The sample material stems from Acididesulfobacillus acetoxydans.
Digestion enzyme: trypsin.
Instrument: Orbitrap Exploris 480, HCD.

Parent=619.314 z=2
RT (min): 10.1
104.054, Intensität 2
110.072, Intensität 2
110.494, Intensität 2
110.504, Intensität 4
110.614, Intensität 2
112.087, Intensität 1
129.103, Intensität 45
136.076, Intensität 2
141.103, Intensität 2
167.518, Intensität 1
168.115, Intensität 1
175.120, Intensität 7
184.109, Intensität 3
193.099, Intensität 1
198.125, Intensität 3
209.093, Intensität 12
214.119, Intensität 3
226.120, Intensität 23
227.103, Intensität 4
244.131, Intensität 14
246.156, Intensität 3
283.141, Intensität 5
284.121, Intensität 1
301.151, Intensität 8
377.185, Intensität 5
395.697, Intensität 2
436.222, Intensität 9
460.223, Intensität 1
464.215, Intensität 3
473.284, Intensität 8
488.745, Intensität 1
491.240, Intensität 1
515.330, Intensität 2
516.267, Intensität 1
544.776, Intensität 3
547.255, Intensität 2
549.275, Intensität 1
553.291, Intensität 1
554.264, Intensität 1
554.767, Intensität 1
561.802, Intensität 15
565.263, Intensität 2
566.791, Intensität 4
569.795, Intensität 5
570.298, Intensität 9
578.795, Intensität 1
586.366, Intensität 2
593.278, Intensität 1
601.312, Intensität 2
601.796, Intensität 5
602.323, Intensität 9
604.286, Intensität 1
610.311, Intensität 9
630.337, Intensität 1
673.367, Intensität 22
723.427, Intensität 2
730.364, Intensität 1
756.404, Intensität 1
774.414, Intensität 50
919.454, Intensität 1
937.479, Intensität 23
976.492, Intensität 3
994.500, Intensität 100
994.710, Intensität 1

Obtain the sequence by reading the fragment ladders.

Neutral precursor mass: 1236.613 Da, from m/z 619.314 at charge 2+.

y series read C-terminus first; origin at water plus a proton (19.018):
y1 175.120: +156.102 = R
y2 246.156: +71.036 = A
y4 473.284: +227.128 = perhaps A + R, or L/I + N, or Q + V (order unknown)
y5 602.323: +129.039 = E
y6 673.367: +71.044 = A
y7 774.414: +101.047 = T
y8 937.479: +163.065 = Y
y9 994.500: +57.021 = G
Interval from the last y ion to the full peptide (MH+): 243.12 = perhaps D + K, or G + W, or R + S (order unknown)

b-ion ladder, read starting at the N-terminus, from a single proton (1.007):
b2 244.131: +243.124 = perhaps D + K, or R + S (order unknown)
b3 301.151: +57.020 = G
b4 464.215: +163.064 = Y
b5 565.263: +101.048 = T

The steps fix <gap 243.124>GYTAE<gap 227.128>AR, where a mass stands for residues that they leave open.

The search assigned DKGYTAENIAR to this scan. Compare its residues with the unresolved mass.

243.124 Da is DK, whose residues add up to 243.122.
227.128 Da is NI, whose residues add up to 227.127.
The whole peptide comes to 1236.610 Da, against 1236.613 measured.

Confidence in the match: 99%
Assignments: 112.087: immonium R-NH3, 136.076: immonium Y, 175.120: y1, 226.120: b2-H2O, 227.103: b2-NH3, 244.131: b2, 246.156: y2, 283.141: b3-H2O, 301.151: b3, 436.222: a4, 464.215: b4, 473.284: y4, 488.745: y9-H2O²⁺, 547.255: b5-H2O, 553.291: y10-NH3²⁺, 561.802: y10²⁺, 565.263: b5, 602.323: y5, 610.311: parent-H2O²⁺, 673.367: y6, 756.404: y7-H2O, 774.414: y7, 937.479: y8, 976.492: y9-H2O, 994.500: y9